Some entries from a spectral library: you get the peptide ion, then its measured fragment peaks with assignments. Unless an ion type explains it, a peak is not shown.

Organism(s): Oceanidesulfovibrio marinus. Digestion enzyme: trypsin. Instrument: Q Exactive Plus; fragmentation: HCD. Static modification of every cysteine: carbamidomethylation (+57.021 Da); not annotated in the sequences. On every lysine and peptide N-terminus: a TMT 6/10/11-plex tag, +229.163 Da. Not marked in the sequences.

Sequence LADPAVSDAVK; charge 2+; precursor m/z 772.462
213.087 5 internal DP
230.170 41 whole tag
315.259 14 a1
343.254 34 b1
376.275 30 y1
414.291 12 b2
475.344 6 y2
529.318 100 b3
546.381 26 y3
661.408 3 y4
697.408 4 b5
748.441 8 y5
763.451 5 p-H2O^2
796.475 5 b6
998.532 10 b8
1015.599 56 y8
1130.624 4 y9
1168.640 3 b10
Match probability: 99%

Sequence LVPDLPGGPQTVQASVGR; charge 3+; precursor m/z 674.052
101.071 9 Imm-Q
155.081 20 internal PG
175.119 11 y1
212.103 28 internal PGG
226.118 27 internal PQ
230.170 28 whole tag
232.140 19 y2
309.155 15 internal PGGP
327.166 7 internal PQT
331.208 7 y3
343.254 28 b1
414.326 6 a2
418.240 18 y4
437.214 10 internal PGGPQ
442.322 67 b2
489.278 23 y5
512.781 9 y10-H2O^2
513.276 11 y10-NH3^2
521.786 19 y10^2
600.308 6 y6-NH3
617.335 46 y6
618.331 15 y13-H2O^2
618.822 6 y13-NH3^2
627.333 33 y13^2
654.402 100 b4
716.404 27 y7
739.491 7 a5
767.486 71 b5
817.451 35 y8
921.560 10 b7
945.510 8 y9
978.582 25 b8
1042.564 15 y10
1156.605 16 y12
1253.660 7 y13
Match probability: 99%

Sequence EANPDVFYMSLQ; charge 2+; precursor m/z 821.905
102.055 5 Imm-E
104.053 9 Imm-M
120.081 93 Imm-F
136.076 100 Imm-Y
147.076 92 y1
185.092 6 internal PD-CO
201.069 5 internal MS-H2O
213.087 9 internal PD
219.080 6 internal MS
230.170 15 whole tag
243.134 7 y2-NH3
260.160 34 y2
283.144 17 internal FY-CO
311.138 12 internal FY
347.192 8 y3
359.212 9 b1
364.132 30 internal YMS-H2O
382.143 6 internal YMS
430.252 9 b2
544.292 37 b3
756.372 62 b5
855.440 85 b6
974.511 6 a7
1002.509 67 b7
1165.572 25 b8
1365.641 8 b10-H2O
Match probability: 99%